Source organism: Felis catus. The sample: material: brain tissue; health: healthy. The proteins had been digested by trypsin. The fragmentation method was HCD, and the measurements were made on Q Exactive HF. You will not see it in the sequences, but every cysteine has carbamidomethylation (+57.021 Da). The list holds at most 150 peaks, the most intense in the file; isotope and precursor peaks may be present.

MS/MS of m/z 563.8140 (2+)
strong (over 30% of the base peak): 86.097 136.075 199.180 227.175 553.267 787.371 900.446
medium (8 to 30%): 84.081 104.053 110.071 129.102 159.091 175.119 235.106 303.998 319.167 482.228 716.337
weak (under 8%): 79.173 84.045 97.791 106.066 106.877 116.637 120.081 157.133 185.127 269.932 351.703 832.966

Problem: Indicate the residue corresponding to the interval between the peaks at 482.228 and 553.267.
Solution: Subtraction gives 71.039, which matches the residue mass of alanine (A) (71.037).

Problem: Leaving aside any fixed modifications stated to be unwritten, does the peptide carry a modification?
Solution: No modification to report.

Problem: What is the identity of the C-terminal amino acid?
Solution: Arginine [R].

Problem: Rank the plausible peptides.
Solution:
1. LLLAYAYSGR: very high, 99%

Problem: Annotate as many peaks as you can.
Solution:
mz,ion
86.097,L/I immonium
136.075,Y immonium
157.133,internal LA-CO
175.119,y1
185.127,internal LA
199.180,a2
227.175,b2
235.106,internal AY
319.167,y3
482.228,y4
553.267,y5
716.337,y6
787.371,y7
900.446,y8

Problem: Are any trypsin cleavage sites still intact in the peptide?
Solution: There are none.

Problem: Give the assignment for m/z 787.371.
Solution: The signal at m/z 787.371 is annotated y7: the last 7 residues (AYAYSGR), charge 1+.

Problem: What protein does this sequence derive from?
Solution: BTB domain-containing protein (KBTBD11, A0ABI7VX12), residues 241 to 250.

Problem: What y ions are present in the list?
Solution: y1, y3, y4, y5, y6, y7 and y8.